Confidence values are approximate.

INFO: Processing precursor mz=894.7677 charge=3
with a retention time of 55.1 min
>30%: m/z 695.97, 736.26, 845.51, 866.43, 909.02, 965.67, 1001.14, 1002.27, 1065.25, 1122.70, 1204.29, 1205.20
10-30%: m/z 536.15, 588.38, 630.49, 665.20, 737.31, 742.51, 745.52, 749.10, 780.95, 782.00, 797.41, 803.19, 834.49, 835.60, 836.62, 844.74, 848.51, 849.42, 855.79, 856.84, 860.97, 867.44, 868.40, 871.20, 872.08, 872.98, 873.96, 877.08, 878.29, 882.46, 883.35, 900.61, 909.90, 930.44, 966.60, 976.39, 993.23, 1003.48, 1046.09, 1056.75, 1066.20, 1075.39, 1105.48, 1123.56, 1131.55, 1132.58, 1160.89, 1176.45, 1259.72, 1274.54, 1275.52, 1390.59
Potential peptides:
1. QFYDQALQQAVMDDDANNAKAVVK (prob. 90%)
Modified residues: none | Chemical formula: C115H180N32O40S | Theoretical neutral mass: 2681.2755 Da | Precursor mass error: +2.1 ppm | Matched intensity: 50% | Bonds covered: 10 of 23 | Neutral mass: 2681.281 Da
Fragment ions: 1259.72 (y12) | 630.49 (y12++) | 1390.59 (y13) | 695.97 (y13++) | 745.52 (y14++) | 780.95 (y15++) | 909.02 (y17++) | 965.67 (y18++) | 1001.14 (y19++) | 1065.25 (y20++) | 1122.70 (y21++) | 1204.29 (y22++) | 866.43 (b7) | 536.15 (b4-H2O) | 665.20 (b5-NH3) | 849.42 (b7-NH3) | 976.39 (b8-H2O) | 1105.48 (b9-NH3) | 1176.45 (b10-NH3) | 1274.54 (b11-H2O) | 1275.52 (b11-NH3) | 736.26 (b6-NH3 or y14-H2O++) | 867.44 (b7 iso1)

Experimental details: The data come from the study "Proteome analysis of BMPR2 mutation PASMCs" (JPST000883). The sample material stems from Mus musculus. The protease here was trypsin. Source instrument: Orbitrap Fusion ETD. The fragment scans are low resolution (about ±0.5 m/z).